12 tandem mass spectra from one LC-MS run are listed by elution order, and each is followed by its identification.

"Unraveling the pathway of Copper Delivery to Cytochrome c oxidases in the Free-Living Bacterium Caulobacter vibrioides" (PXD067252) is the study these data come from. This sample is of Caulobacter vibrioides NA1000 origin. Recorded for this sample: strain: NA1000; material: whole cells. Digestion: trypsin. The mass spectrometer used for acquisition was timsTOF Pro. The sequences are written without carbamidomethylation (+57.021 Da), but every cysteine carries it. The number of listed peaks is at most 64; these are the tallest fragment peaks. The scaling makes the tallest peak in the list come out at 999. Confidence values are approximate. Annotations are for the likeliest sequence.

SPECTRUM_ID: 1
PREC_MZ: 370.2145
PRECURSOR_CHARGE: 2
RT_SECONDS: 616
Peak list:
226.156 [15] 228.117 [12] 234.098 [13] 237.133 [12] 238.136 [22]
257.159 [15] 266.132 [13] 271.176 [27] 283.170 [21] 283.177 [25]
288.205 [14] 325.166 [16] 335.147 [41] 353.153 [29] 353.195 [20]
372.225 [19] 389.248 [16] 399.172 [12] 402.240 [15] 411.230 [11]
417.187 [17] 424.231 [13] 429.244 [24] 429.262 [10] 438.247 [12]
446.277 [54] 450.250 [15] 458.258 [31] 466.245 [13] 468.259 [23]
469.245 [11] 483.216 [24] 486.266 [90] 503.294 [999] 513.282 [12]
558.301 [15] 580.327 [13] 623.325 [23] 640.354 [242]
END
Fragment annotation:
* 503.294 = y5
* 640.354 = y6
* 486.266 = y5-NH3
* 446.277 = y4
* 271.176 = y2-NH3
* 429.244 = y4-NH3
* 623.325 = y6-NH3
* 372.225 = y3-NH3
* 389.248 = y3
* 288.205 = y2
* 237.133 = b2
Peptide candidates: {"VHGGTLR": 0.99}
Modified residues: none
Share of listed intensity explained: 76%
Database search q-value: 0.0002
Measured neutral mass: 738.414 Da
Order not shown by the fragments: L6-R7

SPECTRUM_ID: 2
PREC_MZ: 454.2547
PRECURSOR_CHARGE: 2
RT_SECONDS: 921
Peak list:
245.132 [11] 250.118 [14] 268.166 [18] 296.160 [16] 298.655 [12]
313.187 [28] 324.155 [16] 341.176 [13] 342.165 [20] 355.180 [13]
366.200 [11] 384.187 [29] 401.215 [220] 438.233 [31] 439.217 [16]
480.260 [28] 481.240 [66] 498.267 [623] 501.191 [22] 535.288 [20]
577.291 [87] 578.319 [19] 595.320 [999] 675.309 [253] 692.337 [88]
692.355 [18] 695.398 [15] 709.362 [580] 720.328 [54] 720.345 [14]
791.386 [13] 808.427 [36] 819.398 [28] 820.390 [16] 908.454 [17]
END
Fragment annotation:
* 595.320 = y5
* 498.267 = y4
* 709.362 = y6
* 401.215 = y3
* 692.337 = y6-NH3
* 481.240 = y4-NH3
* 808.427 = y7
* 384.187 = y3-NH3
* 480.260 = y4-H2O
* 313.187 = b3
* 296.160 = b3-NH3
* 324.155 = int(PPE)
Peptide candidates: {"VVNPPPER": 0.99}
Modified residues: none
Share of listed intensity explained: 79%
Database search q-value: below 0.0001
Measured neutral mass: 906.495 Da
Order not shown by the fragments: P6-R8

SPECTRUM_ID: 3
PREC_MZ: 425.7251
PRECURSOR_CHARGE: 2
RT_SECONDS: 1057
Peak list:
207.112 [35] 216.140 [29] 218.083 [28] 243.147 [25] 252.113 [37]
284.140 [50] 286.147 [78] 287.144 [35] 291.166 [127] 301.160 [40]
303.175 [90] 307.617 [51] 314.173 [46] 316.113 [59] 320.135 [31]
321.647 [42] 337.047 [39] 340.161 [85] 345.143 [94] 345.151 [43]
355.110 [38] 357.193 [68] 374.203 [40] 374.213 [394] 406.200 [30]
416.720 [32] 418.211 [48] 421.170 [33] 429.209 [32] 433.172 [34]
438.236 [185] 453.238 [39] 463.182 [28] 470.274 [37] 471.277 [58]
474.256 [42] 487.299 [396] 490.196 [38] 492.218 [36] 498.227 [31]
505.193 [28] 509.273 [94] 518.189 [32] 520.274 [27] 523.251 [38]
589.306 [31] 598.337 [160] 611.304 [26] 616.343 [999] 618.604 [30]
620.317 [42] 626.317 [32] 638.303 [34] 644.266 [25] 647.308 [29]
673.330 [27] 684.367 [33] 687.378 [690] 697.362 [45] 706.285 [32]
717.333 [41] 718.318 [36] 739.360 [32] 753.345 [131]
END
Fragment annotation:
* 616.343 = y5
* 687.378 = y6
* 487.299 = y4
* 374.213 = y3
* 598.337 = y5-H2O
* 303.175 = y2
* 286.147 = y2-NH3
* 357.193 = y3-NH3
* 314.173 = int(AEL)
* 470.274 = y4-NH3
* 207.112 = a2
* 416.720 = parent-H2O(2+)
Peptide candidates: {"YAELAQR": 0.99}
Modified residues: none
Share of listed intensity explained: 56%
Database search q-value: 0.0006
Measured neutral mass: 849.436 Da
Order not shown by the fragments: Q6-R7

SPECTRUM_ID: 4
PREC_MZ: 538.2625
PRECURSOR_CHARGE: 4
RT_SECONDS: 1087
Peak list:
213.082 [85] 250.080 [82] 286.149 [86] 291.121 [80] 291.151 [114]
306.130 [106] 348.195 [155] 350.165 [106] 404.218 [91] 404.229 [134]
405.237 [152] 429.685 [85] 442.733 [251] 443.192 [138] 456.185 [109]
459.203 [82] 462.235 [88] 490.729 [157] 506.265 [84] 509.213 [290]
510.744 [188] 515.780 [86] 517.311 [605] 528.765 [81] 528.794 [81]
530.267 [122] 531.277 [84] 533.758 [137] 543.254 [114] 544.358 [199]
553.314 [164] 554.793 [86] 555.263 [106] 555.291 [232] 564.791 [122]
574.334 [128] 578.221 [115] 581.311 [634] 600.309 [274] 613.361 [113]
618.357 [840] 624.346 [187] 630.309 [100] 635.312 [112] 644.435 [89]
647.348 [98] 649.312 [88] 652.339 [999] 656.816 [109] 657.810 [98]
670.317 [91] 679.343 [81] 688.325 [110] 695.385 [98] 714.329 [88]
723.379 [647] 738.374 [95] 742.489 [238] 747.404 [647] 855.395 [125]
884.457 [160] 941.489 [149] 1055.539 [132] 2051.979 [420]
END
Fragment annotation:
* 652.339 = b6
* 618.357 = y6
* 723.379 = b7
* 747.404 = y7
* 581.311 = b5
* 517.311 = y5
* 2051.979 = y20
* 442.733 = y8(2+)
* 624.346 = a6
* 553.314 = a5
* 884.457 = y8
* 941.489 = y9
* 533.758 = parent-NH3(4+)
* 404.229 = y4
* 1055.539 = y10
* 291.151 = b5(2+)
* 635.312 = b19(3+)
* 656.816 = y13(2+)
* 555.263 = y11-NH3(2+)
* 695.385 = a7
* 462.235 = y9-H2O(2+)
* 286.149 = y3-NH3
Peptide candidates: {"PTRPEAANDAANGHETLTGAR isolated at M+1": 0.90}
Modified residues: none
Share of listed intensity explained: 57%
Measured neutral mass: 2149.021 Da (M+1 peak)
Order not shown by the fragments: T2-E5, D9-A11, T18-G19, A20-R21

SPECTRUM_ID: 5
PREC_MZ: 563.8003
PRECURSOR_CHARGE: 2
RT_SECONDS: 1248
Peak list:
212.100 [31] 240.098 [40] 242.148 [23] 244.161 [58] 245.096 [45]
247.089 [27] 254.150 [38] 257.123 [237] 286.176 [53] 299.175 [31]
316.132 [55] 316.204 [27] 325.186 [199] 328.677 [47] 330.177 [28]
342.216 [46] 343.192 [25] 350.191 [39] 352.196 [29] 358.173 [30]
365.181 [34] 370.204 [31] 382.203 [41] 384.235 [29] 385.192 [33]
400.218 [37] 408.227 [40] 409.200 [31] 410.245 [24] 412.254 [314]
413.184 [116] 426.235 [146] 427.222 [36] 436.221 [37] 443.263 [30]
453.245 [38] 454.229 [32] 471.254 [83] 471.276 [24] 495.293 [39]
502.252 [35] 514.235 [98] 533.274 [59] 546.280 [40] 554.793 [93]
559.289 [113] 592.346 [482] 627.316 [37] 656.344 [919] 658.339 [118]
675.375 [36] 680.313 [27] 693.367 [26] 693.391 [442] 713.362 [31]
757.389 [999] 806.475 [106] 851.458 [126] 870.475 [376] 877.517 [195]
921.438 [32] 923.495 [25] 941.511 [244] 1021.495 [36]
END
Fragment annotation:
* 757.389 = y7
* 656.344 = y6
* 592.346 = y6-CH4SO
* 693.391 = y7-CH4SO
* 870.475 = y8
* 412.254 = y4
* 941.511 = y9
* 257.123 = b3
* 877.517 = y9-CH4SO
* 413.184 = int(PM[Oxidation]PA)
* 559.289 = y5
* 806.475 = y8-CH4SO
* 554.793 = parent-H2O(2+)
* 471.254 = b5
* 244.161 = y2
* 316.132 = int(M[Oxidation]PA)
* 286.176 = int(ALT)
* 328.677 = y6(2+)
* 245.096 = int(PM[Oxidation])
* 240.098 = b3-NH3
* 495.293 = y5-CH4SO
* 453.245 = b5-H2O
* 400.218 = int(NALT)
* 427.222 = y8-NH3(2+)
* 454.229 = b5-NH3
* 370.204 = b4
* 443.263 = a5
* 352.196 = b4-H2O
* 923.495 = y9-H2O
Peptide candidates: {"ANALTPM[Oxidation]PAPK": 0.99}
Modified residues: oxidation on M7
Share of listed intensity explained: 76%
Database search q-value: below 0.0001
Measured neutral mass: 1125.586 Da
Order not shown by the fragments: A1-N2, P8-A9, P10-K11

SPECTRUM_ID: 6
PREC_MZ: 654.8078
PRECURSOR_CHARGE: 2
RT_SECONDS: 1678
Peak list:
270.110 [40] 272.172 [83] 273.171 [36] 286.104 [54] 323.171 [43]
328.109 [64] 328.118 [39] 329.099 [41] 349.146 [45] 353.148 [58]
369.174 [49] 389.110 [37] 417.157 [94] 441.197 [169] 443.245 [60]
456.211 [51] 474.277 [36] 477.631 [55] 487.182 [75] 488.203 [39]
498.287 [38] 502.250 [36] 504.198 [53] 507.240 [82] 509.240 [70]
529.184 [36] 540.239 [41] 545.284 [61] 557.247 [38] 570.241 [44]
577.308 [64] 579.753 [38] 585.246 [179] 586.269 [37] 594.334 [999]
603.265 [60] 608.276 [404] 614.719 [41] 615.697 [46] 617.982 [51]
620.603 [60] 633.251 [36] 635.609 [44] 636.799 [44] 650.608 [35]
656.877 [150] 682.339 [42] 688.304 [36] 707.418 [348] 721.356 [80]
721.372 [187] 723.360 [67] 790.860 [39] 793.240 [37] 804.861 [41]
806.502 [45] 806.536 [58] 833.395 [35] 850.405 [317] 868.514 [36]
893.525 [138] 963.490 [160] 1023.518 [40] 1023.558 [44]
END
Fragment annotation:
* 608.276 = y6
* 850.405 = y8
* 721.372 = y7
* 441.197 = b4-H2O
* 963.490 = y9
* 507.240 = y5
* 570.241 = b5-H2O
* 328.118 = b3-H2O
* 833.395 = y8-NH3
Peptide candidates: {"DETIELTGM[Oxidation]AGR": 0.90}
Modified residues: oxidation on M9
Share of listed intensity explained: 25%
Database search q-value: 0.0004
Measured neutral mass: 1307.601 Da
Order not shown by the fragments: D1-T3, G8-R12

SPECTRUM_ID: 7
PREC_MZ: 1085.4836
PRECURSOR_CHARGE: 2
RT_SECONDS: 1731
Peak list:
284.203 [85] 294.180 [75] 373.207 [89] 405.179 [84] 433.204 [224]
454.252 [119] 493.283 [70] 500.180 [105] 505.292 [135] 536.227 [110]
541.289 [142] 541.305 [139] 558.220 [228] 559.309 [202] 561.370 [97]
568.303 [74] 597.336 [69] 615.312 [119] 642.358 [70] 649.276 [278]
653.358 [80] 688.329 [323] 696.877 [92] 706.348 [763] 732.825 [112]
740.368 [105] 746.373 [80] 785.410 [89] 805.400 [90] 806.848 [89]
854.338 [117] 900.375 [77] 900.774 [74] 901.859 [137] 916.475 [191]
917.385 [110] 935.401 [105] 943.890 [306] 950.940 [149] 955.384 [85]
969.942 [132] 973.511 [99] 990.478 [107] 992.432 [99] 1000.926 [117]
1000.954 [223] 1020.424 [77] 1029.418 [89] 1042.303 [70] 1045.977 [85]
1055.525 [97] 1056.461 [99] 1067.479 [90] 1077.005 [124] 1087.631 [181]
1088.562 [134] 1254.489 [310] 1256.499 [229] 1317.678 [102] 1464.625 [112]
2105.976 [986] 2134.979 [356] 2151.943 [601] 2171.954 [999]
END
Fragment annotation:
* 706.348 = b7
* 688.329 = b7-H2O
* 1254.489 = y11
* 943.890 = y17(2+)
* 649.276 = y5
* 433.204 = y3
* 559.309 = b6
* 916.475 = b9
* 541.305 = b6-H2O
* 732.825 = y13(2+)
* 1464.625 = y13
* 973.511 = b10
* 284.203 = b3
* 900.375 = y16(2+)
Peptide candidates: {"AVLSTSM[Oxidation]PLGNETGM[Oxidation]TDEER": 0.90}
Modified residues: oxidation on M7 and oxidation on M15
Share of listed intensity explained: 29%
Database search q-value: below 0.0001
Measured neutral mass: 2168.953 Da
Order not shown by the fragments: A1-L3, T5-S6, P8-L9, N11-M15, T16-D17, E18-R20

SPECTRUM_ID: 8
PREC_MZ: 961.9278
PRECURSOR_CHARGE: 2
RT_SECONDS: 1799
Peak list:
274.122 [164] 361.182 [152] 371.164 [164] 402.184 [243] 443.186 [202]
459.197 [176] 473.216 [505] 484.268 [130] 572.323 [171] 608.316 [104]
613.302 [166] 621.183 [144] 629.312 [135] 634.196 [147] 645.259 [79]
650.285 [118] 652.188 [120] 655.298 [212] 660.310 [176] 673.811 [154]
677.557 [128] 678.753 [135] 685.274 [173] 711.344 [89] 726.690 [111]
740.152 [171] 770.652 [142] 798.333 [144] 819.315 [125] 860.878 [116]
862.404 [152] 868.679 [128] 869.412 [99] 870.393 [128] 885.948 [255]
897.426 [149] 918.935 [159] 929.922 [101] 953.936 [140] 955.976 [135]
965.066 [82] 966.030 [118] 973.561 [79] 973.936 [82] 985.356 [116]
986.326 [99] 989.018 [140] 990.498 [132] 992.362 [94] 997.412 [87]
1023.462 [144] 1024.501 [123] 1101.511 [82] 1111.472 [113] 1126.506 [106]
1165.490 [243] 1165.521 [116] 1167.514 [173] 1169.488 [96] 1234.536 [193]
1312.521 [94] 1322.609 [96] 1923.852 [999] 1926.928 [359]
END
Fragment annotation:
* 473.216 = b6
* 1165.490 = y11
* 274.122 = b3
* 650.285 = y6
* 860.878 = y18(2+)
* 1126.506 = b13
* 929.922 = parent-CH4SO(2+)
* 997.412 = y9
* 645.259 = b8
Peptide candidates: {"MAAAAGGDLPAAEM[Oxidation]SAAMDR": 0.85}
Modified residues: oxidation on M14
Share of listed intensity explained: 15%
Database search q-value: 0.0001
Measured neutral mass: 1921.841 Da
Order not shown by the fragments: M1-A2, A4-G6, G7-D8, P10-A11, A12-E13, S15-R20

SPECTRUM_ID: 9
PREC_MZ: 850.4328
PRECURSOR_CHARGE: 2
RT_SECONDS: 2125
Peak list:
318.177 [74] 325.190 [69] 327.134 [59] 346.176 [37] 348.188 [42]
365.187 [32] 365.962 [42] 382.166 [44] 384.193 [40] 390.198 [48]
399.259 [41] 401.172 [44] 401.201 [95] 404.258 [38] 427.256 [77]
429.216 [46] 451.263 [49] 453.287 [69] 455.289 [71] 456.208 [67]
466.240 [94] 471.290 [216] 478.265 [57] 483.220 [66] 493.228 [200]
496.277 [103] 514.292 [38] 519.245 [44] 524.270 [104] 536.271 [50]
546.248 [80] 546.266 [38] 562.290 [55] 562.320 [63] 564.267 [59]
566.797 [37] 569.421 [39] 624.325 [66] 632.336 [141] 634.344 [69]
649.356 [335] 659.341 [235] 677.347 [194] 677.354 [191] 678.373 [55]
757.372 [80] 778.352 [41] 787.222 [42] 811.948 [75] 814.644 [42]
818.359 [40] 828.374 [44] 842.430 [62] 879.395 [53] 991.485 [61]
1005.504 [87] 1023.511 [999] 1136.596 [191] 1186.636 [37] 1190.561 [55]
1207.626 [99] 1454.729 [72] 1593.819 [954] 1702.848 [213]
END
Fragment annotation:
* 1023.511 = y9
* 649.356 = a6
* 659.341 = b6-H2O
* 471.290 = y4
* 493.228 = b4
* 677.354 = b6
* 1136.596 = y10
* 1207.626 = y11
* 401.201 = int(SLEA)
* 1005.504 = y9-H2O
* 546.248 = b5-H2O
* 427.256 = int(LEAL)
* 325.190 = int(PQV)
* 564.267 = b5
* 536.271 = a5
* 346.176 = b3-H2O
Peptide candidates: {"YSLEALPEPNDPQVK": 0.90}
Modified residues: none
Share of listed intensity explained: 43%
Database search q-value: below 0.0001
Measured neutral mass: 1698.851 Da
Order not shown by the fragments: Y1-E4, P7-D11, P12-K15

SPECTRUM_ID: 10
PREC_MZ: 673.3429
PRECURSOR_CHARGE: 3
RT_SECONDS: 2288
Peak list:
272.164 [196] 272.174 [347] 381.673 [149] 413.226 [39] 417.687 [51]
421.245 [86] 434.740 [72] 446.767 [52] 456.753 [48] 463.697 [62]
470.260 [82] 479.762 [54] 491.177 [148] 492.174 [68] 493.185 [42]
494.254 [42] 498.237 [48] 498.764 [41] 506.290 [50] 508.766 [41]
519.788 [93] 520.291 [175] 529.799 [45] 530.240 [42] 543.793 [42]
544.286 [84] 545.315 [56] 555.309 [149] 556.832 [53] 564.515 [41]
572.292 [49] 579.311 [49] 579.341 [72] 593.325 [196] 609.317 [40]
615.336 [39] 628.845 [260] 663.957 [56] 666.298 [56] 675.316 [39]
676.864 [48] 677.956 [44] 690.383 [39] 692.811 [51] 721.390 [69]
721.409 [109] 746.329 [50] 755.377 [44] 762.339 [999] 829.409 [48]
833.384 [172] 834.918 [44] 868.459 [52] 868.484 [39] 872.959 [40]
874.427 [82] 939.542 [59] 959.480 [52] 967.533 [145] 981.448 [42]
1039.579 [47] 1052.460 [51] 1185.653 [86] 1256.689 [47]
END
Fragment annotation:
* 762.339 = y6
* 272.174 = y2
* 628.845 = b11(2+)
* 593.325 = b10(2+)
* 833.384 = y7
* 381.673 = y6(2+)
* 491.177 = int(PYDD)
* 967.533 = b8
* 519.788 = b9(2+)
* 1185.653 = b10
* 434.740 = b7(2+)
* 721.390 = b6
* 939.542 = a8
* 868.459 = b7
* 1256.689 = b11
Peptide candidates: {"LKDHNLFVAFAPYDDPR": 0.90}
Modified residues: none
Share of listed intensity explained: 50%
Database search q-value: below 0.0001
Measured neutral mass: 2017.007 Da
Order not shown by the fragments: L1-L6, P12-D15, P16-R17

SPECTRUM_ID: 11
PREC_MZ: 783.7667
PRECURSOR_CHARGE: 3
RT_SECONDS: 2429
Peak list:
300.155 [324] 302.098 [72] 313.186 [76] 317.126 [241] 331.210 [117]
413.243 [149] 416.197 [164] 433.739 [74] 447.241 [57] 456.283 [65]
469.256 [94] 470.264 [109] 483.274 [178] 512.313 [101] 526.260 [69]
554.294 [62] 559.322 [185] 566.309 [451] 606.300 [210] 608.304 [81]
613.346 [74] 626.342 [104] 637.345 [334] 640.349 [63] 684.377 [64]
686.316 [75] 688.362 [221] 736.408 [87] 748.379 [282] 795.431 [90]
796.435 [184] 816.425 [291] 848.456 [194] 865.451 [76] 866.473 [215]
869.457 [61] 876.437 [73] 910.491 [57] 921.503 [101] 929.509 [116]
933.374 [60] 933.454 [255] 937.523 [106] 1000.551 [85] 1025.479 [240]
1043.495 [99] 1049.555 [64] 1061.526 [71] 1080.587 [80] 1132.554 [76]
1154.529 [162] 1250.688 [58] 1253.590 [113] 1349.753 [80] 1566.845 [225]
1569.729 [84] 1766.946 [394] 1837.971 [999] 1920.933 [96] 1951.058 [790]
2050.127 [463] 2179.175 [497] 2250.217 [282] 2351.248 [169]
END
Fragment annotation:
* 1837.971 = y17
* 1951.058 = y18
* 2179.175 = y20
* 2050.127 = y19
* 1766.946 = y16
* 300.155 = b3
* 816.425 = y7
* 2250.217 = y21
* 1566.845 = y14
* 688.362 = y6
* 848.456 = y15(2+)
* 559.322 = y5
* 413.243 = int(AEVI)
* 331.210 = y3
* 929.509 = y8
* 470.264 = b9(2+)
* 512.313 = b5
* 921.503 = b9-H2O
* 1000.551 = y9
* 1349.753 = b13
* 313.186 = int(ALQ)
* 1250.688 = b12
* 910.491 = y17-H2O(2+)
Peptide candidates: {"VAEVIAAERPDVVALQELDVGR": 0.99}
Modified residues: none
Share of listed intensity explained: 53%
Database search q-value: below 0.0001
Measured neutral mass: 2348.278 Da
Order not shown by the fragments: P10-V12, L18-D19, V20-R22

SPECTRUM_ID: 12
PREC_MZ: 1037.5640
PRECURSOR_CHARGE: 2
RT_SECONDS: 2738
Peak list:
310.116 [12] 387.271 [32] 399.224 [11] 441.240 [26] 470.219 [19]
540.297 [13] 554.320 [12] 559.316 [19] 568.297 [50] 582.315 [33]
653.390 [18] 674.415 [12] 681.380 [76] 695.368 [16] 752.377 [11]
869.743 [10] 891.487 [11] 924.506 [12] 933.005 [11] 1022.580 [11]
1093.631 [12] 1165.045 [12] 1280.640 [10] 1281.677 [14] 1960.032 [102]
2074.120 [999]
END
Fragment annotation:
* 2074.120 = parent
* 681.380 = b6
* 582.315 = b5
* 387.271 = y3
* 559.316 = y5
* 653.390 = a6
* 554.320 = a5
* 1093.631 = b10
* 924.506 = y8
* 1022.580 = b9
* 891.487 = b8-H2O
* 1280.640 = y12
Peptide candidates: {"IPEELVIDLAGHDIGDVIR": 0.90}
Modified residues: none
Share of listed intensity explained: 80%
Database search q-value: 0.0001
Measured neutral mass: 2073.113 Da
Order not shown by the fragments: I1-L5, D8-L9, H12-I14, G15-D16, V17-R19